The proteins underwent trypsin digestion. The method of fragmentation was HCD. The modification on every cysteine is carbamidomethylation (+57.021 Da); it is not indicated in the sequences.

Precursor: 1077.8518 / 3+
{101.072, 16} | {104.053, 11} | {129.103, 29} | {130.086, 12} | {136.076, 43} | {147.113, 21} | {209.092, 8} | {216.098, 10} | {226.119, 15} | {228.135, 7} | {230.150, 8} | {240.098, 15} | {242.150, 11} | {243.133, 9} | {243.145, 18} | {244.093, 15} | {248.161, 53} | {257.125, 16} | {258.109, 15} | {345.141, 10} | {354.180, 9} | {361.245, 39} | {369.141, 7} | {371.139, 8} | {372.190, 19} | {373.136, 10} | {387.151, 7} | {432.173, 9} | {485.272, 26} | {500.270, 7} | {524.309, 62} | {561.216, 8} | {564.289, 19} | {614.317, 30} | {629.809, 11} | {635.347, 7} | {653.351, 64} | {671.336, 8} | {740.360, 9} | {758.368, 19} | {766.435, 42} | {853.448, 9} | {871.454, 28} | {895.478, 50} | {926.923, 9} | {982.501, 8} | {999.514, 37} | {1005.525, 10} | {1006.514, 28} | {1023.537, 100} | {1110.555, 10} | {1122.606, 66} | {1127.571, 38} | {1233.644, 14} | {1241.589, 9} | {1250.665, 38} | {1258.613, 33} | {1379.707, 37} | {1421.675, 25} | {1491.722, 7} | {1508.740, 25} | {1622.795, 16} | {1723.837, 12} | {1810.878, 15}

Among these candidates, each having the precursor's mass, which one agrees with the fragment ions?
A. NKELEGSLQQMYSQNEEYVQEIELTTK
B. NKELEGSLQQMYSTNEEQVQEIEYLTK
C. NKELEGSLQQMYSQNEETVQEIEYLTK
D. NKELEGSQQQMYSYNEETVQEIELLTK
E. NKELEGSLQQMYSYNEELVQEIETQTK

B fits best.

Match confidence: 99%
Peak identities: 1023.537 is y8, 1122.606 is y9, 653.351 is y5, 524.309 is y4, 248.161 is y2, 895.478 is y7, 136.076 is imm(Y), 766.435 is y6, 361.245 is y3, 1127.571 is b10, 1250.665 is y10, 999.514 is b9, 1379.707 is y11, 1258.613 is b11, 614.317 is b5, 129.103 is y1-H2O, 1006.514 is y8-NH3, 871.454 is b8, 485.272 is b4, 1421.675 is b12, 1508.740 is y12, 147.113 is y1, 564.289 is b10^2+, 758.368 is b7, 372.190 is b3, 243.145 is b2, 101.072 is imm(Q), 1622.795 is y13, 257.125 is int. QQ, 258.109 is int. EQ, 1810.878 is y15, 244.093 is int. NE, 226.119 is b2-NH3, 240.098 is int. EQ-H2O, 1233.644 is y10-NH3, 1723.837 is y14, 130.086 is y1-NH3, 242.150 is int. LQ, 629.809 is b11^2+, 104.053 is imm(M), 216.098 is int. TN, 1005.525 is y8-H2O, 373.136 is int. NEE, 345.141 is int. TNE, 432.173 is int. STNE, 354.180 is b3-H2O, 740.360 is b7-H2O, 853.448 is b8-H2O, 1241.589 is b11-NH3, 926.923 is b16^2+, 243.133 is int. EL, 230.150 is y2-H2O, 671.336 is b6, 228.135 is int. QV, 1491.722 is y12-NH3, 635.347 is y5-H2O, 500.270 is int. KELE, 369.141 is int. EEQ-H2O, 387.151 is int. EEQ